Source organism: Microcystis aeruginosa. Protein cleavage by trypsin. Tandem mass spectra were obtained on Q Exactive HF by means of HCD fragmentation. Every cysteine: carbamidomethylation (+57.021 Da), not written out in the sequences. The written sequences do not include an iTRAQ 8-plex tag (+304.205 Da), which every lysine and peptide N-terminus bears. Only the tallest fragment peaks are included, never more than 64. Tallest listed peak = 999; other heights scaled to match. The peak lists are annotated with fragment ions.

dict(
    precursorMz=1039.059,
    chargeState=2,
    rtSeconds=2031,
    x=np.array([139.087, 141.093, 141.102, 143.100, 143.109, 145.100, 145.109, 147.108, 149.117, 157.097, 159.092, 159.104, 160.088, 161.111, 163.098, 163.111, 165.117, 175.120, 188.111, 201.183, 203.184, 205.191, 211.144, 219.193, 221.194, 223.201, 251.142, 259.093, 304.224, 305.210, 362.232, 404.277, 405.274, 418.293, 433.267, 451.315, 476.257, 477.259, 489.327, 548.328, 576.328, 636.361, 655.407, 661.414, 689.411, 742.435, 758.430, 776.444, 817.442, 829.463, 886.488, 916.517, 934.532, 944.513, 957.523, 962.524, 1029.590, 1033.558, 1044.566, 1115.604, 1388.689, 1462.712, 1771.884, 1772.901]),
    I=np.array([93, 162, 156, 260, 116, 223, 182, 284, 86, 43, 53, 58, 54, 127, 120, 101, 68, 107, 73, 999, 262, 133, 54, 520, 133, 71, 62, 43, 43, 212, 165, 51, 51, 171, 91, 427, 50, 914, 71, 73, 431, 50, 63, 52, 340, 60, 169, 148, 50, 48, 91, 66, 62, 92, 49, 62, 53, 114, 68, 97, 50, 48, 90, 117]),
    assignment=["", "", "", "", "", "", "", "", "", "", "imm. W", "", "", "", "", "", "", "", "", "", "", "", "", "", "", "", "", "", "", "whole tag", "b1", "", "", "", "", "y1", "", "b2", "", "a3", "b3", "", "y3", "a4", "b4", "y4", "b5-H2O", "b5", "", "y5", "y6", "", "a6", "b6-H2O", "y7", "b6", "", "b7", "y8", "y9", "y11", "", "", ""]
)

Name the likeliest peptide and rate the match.
1. GDVISWASAGSSGFK (almost certain, 99%)

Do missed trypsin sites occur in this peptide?
It has none.

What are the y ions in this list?
y1, y3, y4, y5, y6, y7, y8, y9 and y11.

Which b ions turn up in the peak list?
b1, b2, b3, b4, b5, b6 and b7.